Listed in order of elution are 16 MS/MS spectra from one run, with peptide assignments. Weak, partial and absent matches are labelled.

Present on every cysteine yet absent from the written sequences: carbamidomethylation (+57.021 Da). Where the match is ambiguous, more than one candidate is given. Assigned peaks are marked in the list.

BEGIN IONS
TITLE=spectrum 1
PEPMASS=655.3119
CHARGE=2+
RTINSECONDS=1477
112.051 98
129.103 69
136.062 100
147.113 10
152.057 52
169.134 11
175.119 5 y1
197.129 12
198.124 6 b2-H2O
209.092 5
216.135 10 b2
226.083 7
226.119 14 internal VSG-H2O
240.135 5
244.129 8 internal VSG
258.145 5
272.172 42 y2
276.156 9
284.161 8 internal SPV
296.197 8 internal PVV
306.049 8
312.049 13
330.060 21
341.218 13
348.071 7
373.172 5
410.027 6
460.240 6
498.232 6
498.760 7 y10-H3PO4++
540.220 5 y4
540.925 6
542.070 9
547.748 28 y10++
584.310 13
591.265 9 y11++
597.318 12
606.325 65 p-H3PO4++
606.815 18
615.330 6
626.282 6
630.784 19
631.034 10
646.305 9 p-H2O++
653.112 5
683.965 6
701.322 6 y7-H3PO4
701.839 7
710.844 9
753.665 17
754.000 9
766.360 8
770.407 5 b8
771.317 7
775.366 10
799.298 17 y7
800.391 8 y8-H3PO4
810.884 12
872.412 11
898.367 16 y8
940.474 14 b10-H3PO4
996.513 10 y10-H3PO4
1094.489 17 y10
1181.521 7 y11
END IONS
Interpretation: KSPVVSGDTS(+79.97)PR
Estimated confidence: 0.95
Explained intensity: 33%

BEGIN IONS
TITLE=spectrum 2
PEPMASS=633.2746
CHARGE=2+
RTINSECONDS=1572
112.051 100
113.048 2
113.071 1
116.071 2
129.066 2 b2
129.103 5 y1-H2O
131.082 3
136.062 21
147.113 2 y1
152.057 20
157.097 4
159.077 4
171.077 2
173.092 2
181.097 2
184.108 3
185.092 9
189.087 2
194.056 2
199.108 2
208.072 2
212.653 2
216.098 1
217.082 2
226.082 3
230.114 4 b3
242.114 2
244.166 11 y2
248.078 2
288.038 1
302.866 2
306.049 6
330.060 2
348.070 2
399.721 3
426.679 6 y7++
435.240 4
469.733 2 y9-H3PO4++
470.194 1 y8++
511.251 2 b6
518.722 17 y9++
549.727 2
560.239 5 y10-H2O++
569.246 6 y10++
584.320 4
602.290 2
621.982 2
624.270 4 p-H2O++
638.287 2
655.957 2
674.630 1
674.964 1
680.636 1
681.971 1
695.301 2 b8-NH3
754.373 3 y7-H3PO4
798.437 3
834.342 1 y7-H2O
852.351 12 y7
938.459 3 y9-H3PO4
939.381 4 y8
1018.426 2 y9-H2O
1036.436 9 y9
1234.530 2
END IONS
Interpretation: GATPSPSNET(+79.97)PK
Estimated confidence: 0.90
Other possibilities: GATPSPS(+79.97)NETPK 0.10
Localization is not certain.
Explained intensity: 31%

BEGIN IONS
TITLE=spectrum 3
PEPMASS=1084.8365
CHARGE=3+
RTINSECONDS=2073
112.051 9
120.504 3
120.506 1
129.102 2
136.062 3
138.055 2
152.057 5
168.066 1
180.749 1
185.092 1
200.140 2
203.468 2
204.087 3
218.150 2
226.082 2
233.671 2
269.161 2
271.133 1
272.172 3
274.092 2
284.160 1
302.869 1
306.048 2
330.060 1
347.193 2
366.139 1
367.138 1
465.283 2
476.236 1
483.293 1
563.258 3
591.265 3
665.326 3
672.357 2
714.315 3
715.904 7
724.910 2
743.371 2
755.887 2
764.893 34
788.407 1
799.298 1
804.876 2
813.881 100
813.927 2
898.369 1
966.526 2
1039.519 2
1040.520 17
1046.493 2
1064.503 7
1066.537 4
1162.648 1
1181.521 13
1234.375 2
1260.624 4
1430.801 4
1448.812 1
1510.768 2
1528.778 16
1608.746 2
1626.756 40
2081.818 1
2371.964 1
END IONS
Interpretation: unidentified

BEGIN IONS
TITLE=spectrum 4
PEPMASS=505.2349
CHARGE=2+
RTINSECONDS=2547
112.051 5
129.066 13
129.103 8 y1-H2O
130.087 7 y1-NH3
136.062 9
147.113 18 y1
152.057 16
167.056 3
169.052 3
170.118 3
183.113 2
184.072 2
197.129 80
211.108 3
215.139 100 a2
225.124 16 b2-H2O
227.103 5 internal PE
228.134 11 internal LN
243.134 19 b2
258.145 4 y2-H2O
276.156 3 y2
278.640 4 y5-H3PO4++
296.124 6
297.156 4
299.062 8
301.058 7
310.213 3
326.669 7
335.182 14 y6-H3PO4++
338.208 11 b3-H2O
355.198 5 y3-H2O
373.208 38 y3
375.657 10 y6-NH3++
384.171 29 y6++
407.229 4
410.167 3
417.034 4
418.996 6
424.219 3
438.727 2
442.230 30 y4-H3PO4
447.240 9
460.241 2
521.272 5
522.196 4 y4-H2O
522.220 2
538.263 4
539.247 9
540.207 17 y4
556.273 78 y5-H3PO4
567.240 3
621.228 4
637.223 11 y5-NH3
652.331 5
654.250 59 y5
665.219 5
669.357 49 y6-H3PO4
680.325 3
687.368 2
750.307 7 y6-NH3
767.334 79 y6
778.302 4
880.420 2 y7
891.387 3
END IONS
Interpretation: EILNS(+79.97)PEK
Estimated confidence: 0.99
Explained intensity: 71% | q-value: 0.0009

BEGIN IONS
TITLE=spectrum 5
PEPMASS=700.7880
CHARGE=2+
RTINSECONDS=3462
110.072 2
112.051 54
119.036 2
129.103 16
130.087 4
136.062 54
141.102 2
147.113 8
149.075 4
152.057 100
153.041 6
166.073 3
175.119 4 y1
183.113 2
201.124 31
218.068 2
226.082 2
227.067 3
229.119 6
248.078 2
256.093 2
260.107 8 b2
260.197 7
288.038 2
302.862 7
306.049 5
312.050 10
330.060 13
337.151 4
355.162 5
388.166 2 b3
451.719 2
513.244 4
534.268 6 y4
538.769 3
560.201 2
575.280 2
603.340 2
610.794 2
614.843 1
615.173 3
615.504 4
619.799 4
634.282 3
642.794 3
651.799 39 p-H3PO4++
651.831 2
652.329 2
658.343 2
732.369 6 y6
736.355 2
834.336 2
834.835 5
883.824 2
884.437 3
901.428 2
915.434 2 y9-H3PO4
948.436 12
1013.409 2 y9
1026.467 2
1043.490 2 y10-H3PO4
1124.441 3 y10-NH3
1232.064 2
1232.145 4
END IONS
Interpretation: MQQGGS(+79.97)PTPFDR
Estimated confidence: 0.60

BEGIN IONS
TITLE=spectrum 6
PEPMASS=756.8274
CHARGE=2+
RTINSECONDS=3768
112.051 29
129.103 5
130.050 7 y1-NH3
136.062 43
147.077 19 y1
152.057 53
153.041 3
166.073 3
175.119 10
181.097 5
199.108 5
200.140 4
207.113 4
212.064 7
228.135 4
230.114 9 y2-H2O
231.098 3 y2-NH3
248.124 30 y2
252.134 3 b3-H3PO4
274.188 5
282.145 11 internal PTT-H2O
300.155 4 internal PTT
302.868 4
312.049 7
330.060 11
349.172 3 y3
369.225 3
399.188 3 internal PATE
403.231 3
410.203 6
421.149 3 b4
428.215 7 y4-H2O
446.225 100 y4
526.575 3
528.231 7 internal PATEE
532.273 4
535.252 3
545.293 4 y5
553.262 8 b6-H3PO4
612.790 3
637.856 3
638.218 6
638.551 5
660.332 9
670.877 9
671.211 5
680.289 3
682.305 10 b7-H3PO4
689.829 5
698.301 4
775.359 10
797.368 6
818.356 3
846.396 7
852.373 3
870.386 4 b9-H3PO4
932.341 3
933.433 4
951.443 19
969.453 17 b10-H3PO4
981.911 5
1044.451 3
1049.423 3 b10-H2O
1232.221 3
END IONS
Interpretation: AT(+79.97)PATEESTVPTTQ
Estimated confidence: 0.75
Other possibilities: ATPATEES(+79.97)TVPTTQ 0.10; ATPAT(+79.97)EESTVPTTQ 0.05
Localization is not certain.

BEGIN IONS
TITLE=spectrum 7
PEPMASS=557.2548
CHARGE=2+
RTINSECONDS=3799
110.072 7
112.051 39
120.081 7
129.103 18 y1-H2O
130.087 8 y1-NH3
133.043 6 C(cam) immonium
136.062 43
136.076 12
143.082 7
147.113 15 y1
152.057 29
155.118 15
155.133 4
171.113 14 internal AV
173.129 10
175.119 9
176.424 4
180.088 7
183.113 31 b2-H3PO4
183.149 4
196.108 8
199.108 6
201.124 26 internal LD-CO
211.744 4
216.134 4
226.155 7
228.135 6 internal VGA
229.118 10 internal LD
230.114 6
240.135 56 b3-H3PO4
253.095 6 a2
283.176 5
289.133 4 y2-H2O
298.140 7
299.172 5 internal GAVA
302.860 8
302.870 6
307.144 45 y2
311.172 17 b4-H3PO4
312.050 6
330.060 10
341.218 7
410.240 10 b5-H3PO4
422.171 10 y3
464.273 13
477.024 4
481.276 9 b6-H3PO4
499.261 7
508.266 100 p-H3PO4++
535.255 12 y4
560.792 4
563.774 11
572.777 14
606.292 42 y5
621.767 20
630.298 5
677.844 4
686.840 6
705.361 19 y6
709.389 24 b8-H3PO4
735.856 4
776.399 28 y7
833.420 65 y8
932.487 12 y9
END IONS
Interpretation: T(+79.97)VGAVALDCK
Estimated confidence: 0.99
Explained intensity: 62% | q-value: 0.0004

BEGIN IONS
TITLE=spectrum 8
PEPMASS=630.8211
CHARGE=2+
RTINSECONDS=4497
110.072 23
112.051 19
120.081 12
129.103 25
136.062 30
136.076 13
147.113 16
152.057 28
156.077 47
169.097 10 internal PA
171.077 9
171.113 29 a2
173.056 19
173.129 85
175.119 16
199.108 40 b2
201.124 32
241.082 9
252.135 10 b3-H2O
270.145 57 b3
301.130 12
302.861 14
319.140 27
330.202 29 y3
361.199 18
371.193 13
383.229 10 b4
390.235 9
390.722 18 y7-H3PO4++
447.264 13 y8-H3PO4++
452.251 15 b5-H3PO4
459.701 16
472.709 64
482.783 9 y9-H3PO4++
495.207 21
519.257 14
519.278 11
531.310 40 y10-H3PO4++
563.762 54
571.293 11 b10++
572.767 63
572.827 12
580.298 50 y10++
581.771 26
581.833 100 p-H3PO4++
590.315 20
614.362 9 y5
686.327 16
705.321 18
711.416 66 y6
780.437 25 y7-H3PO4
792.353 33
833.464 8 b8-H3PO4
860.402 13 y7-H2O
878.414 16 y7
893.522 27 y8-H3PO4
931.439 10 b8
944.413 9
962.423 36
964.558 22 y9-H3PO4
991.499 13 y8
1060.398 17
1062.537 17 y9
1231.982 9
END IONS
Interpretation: TPALS(+79.97)PQRPLT
Estimated confidence: 0.99
Explained intensity: 42% | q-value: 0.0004

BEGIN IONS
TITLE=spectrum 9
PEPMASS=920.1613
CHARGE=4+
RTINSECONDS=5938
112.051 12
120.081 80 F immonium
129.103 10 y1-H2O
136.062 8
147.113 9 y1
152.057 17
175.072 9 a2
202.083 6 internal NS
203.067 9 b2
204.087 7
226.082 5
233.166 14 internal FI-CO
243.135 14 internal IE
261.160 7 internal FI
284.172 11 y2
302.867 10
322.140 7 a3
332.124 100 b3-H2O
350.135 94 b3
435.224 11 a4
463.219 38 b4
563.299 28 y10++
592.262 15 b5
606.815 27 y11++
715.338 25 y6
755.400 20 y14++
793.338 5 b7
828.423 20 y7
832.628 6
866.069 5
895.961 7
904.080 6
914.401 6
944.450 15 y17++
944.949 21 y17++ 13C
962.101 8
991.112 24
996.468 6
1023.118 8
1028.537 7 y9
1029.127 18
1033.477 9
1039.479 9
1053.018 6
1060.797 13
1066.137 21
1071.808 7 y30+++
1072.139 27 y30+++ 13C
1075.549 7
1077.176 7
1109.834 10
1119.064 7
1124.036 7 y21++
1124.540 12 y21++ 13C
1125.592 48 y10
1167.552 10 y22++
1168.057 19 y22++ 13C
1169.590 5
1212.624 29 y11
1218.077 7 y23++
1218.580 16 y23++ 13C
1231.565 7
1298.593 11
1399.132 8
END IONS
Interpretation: DSFIENSSSNCTSGSSKPNS(+79.97)PSISPSILSNTEHK with an M+2 precursor
Estimated confidence: 0.60
Other possibilities: DSFIENSSSNCTSGSSKPN(+0.98)S(+79.97)PSISPSILSNTEHK with an M+1 precursor 0.35
The extra dalton could be deamidation or an isotope peak.

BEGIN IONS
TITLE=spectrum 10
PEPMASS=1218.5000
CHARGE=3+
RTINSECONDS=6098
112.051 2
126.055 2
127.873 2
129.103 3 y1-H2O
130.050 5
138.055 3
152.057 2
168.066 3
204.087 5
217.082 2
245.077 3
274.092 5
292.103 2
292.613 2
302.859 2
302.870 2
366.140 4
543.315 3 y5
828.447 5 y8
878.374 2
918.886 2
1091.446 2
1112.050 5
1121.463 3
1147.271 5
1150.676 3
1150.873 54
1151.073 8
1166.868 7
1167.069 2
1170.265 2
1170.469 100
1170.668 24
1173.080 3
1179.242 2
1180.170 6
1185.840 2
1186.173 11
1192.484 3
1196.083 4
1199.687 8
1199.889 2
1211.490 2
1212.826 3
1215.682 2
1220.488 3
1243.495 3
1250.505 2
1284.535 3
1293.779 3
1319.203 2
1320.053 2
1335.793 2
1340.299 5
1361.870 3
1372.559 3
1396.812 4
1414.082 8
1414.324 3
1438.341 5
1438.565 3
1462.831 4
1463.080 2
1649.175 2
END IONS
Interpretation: CFADSLEQTNHEKDSESSNDDTS(+79.97)FPSTPEGIK with an M+1 precursor
Estimated confidence: 0.15
Other possibilities: CFADS(+79.97)LEQTNHEKDSESSNDDTSFPSTPEGIK with an M+1 precursor 0.10; CFADSLEQTNHEKDSESSNDDT(+79.97)SFPSTPEGIK with an M+1 precursor 0.05; CFADSLEQTNHEKDSESS(+79.97)NDDTSFPSTPEGIK with an M+1 precursor 0.05
Localization is not certain.

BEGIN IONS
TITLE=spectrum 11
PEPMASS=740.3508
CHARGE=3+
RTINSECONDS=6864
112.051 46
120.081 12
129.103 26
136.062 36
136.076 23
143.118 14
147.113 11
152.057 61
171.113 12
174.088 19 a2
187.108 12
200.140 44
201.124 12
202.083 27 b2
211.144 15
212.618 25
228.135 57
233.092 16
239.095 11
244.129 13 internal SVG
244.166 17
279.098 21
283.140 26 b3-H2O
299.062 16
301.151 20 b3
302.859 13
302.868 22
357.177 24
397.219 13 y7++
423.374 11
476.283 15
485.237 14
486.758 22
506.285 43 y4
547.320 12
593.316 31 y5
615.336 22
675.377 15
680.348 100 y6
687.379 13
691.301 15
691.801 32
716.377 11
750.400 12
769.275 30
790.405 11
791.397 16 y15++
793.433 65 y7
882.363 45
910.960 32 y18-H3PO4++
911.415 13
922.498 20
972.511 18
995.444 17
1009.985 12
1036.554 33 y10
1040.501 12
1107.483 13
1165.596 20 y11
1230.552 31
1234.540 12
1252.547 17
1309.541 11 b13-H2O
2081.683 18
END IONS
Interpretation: NSVGS(+79.97)LDSTIEGSVISSPRPH
Estimated confidence: 0.85
Explained intensity: 32% | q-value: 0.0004

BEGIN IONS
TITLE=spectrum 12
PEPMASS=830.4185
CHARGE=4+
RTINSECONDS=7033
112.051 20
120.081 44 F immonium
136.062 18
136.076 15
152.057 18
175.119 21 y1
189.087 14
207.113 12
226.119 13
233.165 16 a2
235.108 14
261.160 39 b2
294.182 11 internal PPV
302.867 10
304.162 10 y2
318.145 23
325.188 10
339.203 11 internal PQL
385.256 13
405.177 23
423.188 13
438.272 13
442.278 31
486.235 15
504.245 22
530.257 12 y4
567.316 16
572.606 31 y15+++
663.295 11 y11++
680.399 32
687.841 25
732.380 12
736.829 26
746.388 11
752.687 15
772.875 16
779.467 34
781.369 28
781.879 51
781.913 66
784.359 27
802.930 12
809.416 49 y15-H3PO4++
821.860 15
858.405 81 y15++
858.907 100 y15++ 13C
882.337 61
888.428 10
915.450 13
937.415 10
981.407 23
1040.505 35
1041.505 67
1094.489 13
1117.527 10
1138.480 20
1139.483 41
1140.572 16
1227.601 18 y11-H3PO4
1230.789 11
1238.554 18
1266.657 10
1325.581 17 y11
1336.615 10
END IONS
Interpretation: LFIPVHSPSTEGPQLPPVPAATQEKS(+79.97)PEER
Estimated confidence: 0.50
Other possibilities: LFIPVHSPSTEGPQLPPVPAAT(+79.97)QEKSPEER 0.05
Localization is not certain.

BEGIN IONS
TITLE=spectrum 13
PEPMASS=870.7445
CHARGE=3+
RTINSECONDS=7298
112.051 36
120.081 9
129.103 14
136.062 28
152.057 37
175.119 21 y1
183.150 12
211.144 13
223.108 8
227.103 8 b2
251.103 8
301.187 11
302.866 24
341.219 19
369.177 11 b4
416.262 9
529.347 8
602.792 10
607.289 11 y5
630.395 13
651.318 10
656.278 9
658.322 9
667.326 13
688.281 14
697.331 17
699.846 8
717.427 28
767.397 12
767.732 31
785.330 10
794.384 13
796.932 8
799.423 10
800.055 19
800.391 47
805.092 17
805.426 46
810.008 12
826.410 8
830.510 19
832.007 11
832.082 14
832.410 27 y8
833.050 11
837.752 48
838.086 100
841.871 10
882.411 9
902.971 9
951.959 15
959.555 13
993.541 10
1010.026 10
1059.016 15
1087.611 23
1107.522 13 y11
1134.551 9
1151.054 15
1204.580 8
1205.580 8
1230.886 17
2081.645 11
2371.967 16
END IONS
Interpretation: EPAAGPGRSGPGPGLGSGSTSGPADSVMR with an M+1 precursor
Estimated confidence: 0.60

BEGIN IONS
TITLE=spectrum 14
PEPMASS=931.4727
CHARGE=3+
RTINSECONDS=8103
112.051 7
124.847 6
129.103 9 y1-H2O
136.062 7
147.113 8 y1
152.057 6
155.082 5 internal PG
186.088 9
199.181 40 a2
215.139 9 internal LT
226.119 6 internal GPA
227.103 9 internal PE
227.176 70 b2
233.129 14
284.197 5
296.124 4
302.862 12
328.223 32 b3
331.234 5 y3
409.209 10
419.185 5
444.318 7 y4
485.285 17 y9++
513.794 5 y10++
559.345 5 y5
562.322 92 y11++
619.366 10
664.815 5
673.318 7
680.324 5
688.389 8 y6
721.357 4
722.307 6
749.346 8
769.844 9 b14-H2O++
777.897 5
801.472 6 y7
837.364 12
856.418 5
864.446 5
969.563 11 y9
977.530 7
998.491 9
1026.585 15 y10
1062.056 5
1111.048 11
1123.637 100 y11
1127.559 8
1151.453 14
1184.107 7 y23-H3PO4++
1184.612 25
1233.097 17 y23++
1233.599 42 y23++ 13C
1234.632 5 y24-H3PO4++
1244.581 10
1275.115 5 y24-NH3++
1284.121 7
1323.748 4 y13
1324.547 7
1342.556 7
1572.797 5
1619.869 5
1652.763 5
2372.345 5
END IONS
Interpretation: ILTPDSSFSKS(+79.97)PESLPGPALEDIAIK
Estimated confidence: 0.55
Other possibilities: ILTPDS(+79.97)SFSKSPESLPGPALEDIAIK 0.10; ILTPDSS(+79.97)FSKSPESLPGPALEDIAIK 0.10; ILTPDSSFS(+79.97)KSPESLPGPALEDIAIK 0.10
Localization is not certain.

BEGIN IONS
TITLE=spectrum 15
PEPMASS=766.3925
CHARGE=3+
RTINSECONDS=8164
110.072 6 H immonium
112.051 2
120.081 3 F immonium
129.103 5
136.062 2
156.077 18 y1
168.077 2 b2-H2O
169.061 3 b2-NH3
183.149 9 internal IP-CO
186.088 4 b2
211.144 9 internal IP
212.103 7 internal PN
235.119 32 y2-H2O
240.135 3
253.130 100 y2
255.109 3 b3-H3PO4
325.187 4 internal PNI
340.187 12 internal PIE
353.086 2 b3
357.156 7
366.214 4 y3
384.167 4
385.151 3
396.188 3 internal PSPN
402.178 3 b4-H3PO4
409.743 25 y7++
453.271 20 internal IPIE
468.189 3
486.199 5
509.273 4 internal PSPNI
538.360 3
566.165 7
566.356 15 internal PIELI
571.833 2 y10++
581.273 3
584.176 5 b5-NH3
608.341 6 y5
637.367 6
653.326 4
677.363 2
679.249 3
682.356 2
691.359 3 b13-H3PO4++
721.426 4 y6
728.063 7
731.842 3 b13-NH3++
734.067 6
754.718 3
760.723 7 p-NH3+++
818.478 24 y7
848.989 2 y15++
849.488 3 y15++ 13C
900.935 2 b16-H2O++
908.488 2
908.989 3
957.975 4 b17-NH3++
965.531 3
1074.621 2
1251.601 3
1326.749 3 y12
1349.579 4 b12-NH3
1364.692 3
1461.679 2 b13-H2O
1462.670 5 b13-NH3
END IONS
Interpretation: QGS(+79.97)FTIEKPSPNIPIELIPH
Estimated confidence: 0.98
Explained intensity: 79% | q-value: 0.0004

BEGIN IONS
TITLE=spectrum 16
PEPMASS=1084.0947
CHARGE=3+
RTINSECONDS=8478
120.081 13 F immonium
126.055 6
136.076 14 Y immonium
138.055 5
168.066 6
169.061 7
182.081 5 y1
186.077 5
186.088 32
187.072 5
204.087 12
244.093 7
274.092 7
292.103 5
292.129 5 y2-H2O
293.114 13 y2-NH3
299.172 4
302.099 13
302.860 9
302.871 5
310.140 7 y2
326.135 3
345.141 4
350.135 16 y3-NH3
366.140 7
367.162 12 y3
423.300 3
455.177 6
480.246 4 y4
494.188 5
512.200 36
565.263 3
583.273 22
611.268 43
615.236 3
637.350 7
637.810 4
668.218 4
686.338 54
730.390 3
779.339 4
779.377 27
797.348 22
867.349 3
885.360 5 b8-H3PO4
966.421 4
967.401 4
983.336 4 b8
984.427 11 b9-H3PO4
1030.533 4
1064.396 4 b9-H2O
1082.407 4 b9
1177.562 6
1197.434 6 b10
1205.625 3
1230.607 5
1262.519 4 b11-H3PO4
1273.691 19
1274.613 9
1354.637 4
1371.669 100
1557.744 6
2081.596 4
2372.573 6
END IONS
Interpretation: QQESDDS(+79.97)LVDYGEGGEGQFNEDGSFIGQY
Estimated confidence: 0.55
Other possibilities: QQES(+79.97)DDSLVDYGEGGEGQFNEDGSFIGQY 0.35
Localization is not certain.

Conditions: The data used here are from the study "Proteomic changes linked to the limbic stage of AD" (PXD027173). Sampled organism(s): Homo sapiens. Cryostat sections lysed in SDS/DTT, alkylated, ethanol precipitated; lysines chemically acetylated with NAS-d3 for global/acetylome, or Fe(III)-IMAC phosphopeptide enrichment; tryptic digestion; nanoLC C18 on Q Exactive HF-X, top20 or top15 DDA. Protease used: trypsin. MS2 fragmentation method: HCD.